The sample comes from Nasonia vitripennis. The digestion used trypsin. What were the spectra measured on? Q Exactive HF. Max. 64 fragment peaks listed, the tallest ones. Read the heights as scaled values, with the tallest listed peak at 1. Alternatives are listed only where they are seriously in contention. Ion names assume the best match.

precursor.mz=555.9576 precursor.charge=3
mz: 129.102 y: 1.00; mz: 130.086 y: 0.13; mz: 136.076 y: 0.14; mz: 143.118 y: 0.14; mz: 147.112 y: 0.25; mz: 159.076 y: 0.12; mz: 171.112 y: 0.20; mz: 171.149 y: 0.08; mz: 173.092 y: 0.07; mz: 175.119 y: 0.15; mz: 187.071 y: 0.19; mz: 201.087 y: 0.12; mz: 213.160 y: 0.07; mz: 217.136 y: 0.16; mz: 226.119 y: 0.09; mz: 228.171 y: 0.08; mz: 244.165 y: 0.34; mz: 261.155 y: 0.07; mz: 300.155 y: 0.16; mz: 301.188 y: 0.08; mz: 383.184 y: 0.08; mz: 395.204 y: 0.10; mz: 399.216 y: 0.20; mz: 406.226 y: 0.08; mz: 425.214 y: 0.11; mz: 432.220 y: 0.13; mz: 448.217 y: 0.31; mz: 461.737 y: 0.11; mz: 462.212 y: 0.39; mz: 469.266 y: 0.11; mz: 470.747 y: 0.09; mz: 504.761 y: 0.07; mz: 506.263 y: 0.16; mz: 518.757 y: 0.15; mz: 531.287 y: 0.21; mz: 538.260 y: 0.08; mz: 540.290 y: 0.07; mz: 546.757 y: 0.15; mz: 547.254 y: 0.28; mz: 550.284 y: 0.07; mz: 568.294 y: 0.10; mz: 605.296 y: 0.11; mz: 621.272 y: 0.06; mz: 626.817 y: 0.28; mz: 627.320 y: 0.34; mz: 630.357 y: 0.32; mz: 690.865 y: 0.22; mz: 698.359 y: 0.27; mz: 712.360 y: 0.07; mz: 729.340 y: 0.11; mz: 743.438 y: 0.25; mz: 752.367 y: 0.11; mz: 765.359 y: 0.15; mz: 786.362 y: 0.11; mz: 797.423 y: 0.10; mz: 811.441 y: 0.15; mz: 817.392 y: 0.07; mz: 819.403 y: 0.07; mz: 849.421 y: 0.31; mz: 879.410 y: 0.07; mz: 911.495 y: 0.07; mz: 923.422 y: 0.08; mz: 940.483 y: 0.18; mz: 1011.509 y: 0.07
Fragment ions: 129.102: y1-H2O | 462.212: b9++ | 627.320: y12++ 13C | 630.357: y6 | 626.817: y12++ | 743.438: y7 | 147.112: y1 | 690.865: y13++ | 531.287: y5 | 187.071: b2 | 518.757: b10++ | 130.086: y1-NH3 | 432.220: y4 | 159.076: a2 | 469.266: y9++ | 729.340: b7 | 786.362: b8 | 568.294: b11++ | 923.422: b9 | 261.155: y2 | 550.284: p-NH3+++
What it could be:
#1 GEVKAEDGHLVVNGNK - 99%
Molecular formula: C70H116N22O25
Error: +1.7 ppm
Share of listed intensity explained: 45%
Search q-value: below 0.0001
Protein: Glyceraldehyde-3-phosphate dehydrogenase (100118170, A0A7M7QU19)
Residues: 55-70
Residues whose order the peaks leave open: G1-E2, A5-D7, N13-G14